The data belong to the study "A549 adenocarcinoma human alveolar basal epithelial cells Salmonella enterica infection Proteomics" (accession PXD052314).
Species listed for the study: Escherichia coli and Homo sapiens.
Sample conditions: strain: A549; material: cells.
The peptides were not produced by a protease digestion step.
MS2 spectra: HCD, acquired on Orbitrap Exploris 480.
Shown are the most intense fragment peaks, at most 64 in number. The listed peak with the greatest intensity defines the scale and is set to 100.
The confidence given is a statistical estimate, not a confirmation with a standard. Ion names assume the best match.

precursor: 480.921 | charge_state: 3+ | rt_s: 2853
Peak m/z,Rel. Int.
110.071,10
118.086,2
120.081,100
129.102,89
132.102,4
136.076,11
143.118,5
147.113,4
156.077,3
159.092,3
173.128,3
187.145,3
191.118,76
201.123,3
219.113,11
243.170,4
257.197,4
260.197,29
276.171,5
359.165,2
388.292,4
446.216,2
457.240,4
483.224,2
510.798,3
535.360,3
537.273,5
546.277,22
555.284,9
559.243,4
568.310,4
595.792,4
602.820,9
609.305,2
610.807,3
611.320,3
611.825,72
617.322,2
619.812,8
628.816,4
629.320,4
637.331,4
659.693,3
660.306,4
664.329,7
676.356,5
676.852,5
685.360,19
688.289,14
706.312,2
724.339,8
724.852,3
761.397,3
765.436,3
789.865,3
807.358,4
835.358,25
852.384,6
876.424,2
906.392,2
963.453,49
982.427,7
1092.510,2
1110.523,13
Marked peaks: y1 132.102, y2 260.197, y3 388.292, y4 535.360, y8++ 510.798, y9++ 568.310, y10++ 611.825, y11++ 685.360, y11+++ 457.240, b2 219.113, b8 906.392, y2-NH3 243.170, y10-H2O++ 602.820, y11-H2O++ 676.356, y11-NH3++ 676.852, a2 191.118, internal KK 257.197, internal FK 276.171, internal SDR 359.165, Imm-F 120.081
Candidate sequences:
1) AFSDRAEEFKKL | 99%
Modified residues: none
Formula: C65H101N17O20
Calculated monoisotopic mass: 1439.7409 Da
Protein's organism: Homo sapiens
Order taken from the database: R5-E8